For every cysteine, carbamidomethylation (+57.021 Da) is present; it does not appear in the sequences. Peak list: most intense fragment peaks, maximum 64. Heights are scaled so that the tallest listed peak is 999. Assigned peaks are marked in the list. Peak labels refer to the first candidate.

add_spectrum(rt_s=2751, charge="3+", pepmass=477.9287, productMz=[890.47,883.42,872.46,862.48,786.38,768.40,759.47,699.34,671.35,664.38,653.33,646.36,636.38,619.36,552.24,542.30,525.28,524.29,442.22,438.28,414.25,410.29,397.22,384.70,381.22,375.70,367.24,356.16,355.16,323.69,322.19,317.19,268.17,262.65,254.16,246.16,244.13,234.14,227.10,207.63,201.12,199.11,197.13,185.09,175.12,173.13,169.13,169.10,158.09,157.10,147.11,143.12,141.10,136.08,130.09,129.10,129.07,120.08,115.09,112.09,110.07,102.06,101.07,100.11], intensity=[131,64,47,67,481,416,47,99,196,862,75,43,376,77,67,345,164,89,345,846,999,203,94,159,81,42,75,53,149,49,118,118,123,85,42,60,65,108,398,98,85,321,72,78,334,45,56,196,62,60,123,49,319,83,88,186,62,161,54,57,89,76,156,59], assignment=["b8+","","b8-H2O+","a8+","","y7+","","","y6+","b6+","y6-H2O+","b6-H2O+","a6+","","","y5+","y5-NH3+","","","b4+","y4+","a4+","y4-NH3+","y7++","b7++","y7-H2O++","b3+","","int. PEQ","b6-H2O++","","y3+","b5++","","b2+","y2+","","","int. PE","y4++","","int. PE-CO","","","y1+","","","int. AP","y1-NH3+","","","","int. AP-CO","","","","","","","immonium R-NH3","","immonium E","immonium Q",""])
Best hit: RPLAPEPEQPAAR (confidence 99%)
Modified residues: none
Theoretical neutral mass: 1430.7630 Da
Precursor mass error: +0.9 ppm
Cleavages seen: 11 of 12
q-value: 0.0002
Protein: NAD(P)-binding domain-containing protein (D9Q98_000565, A0A9D4TYC5)
Protein positions: 507-519
Protein's organism: Chlorella vulgaris
Neutral mass: 1430.764 Da
Order not fixed by the main ion series: R1-P2

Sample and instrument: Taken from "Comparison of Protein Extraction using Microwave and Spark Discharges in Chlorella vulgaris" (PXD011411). The sample was taken from Chlorella vulgaris. Sample conditions: material: whole cells; treatment: spark discharge; extract: pellet; time: directly processed. enzyme=trypsin. Mass spectrometer Q Exactive, fragmentation HCD.